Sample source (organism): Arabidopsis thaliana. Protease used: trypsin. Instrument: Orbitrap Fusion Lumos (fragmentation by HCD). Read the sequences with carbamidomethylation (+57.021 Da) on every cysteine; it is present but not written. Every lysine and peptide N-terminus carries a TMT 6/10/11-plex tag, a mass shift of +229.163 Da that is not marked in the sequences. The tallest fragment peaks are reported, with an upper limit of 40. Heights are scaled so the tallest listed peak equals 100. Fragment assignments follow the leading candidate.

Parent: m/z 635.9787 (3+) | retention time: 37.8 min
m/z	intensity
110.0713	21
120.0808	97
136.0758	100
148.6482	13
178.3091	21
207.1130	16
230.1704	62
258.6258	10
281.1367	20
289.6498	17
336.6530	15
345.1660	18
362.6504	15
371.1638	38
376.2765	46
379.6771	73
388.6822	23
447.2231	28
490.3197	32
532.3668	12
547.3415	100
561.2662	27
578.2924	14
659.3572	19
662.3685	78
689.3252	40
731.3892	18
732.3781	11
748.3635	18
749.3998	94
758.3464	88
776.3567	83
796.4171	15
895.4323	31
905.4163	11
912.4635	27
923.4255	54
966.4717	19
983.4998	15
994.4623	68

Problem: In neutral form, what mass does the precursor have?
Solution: M = (m/z − 1.00728) × 3 = 1904.914 Da.

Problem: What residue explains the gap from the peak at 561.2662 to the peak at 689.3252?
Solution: The interval measures 128.0590 and matches glutamine (Q), residue mass 128.0586.

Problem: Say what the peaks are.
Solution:
ion	m/z
y1 +K	376.2765
y2 +N	490.3197
y3 +G	547.3415
y4 +N(+0.98)	662.3685
y5 +S	749.3998
y6 +Y	912.4635
y7 +A	983.4998
b2 +GC	447.2231
b3 +N	561.2662
b4 +Q	689.3252
b5 +S	776.3567
b6 +F	923.4255
b7 +A	994.4623
y5-18	731.3892
y5-17	732.3781
y6-17	895.4323
y7-17	966.4717
b5-18	758.3464
b6-18	905.4163
a5	748.3635
imm F	120.0808
imm Y	136.0758
tag ion	230.1704

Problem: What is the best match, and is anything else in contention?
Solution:
1) GCNQSFAYSN(+0.98)GNK (0.99)

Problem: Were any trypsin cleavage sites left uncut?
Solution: None were missed.